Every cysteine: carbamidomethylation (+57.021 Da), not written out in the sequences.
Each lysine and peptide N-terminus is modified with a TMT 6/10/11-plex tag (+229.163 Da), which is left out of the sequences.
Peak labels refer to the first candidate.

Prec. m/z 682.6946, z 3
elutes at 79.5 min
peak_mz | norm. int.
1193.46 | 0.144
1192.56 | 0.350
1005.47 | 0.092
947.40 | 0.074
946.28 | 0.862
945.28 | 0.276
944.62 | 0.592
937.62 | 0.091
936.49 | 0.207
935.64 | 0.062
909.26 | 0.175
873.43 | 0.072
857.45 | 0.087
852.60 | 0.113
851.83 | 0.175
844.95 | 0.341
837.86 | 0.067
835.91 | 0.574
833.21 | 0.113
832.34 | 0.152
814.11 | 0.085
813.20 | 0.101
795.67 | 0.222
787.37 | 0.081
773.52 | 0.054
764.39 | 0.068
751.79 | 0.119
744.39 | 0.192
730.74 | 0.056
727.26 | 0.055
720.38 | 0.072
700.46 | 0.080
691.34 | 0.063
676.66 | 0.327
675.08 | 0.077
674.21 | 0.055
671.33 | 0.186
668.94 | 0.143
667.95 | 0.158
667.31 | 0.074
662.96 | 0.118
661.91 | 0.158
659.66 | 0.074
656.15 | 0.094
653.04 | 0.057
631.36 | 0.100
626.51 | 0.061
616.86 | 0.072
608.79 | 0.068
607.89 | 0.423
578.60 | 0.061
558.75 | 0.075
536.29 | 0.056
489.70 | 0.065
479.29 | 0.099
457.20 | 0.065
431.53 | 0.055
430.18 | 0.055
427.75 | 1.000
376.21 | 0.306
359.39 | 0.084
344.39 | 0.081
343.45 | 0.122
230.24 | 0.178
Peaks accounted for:
* 376.21 = y1
* 427.75 = y6++
* 578.60 = y8++
* 751.79 = y11++
* 795.67 = y12++
* 851.83 = y13++
* 457.20 = b2
* 691.34 = b4
* 1192.56 = b8
* 675.08 = b10++
* 835.91 = b13++
* 873.43 = b6-H2O
* 676.66 = prec-H2O+++
* 1193.46 = b8 iso1
Best candidate: NISFTVWDVGGQDK plus a sodium ion in place of a proton (+21.982 Da), site not determined, 90%

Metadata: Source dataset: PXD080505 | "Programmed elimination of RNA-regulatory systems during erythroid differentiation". The study covers Homo sapiens and Mus musculus. Proteolytic enzyme: trypsin. Fragmentation by CID. The fragment scans are low resolution (about ±0.5 m/z).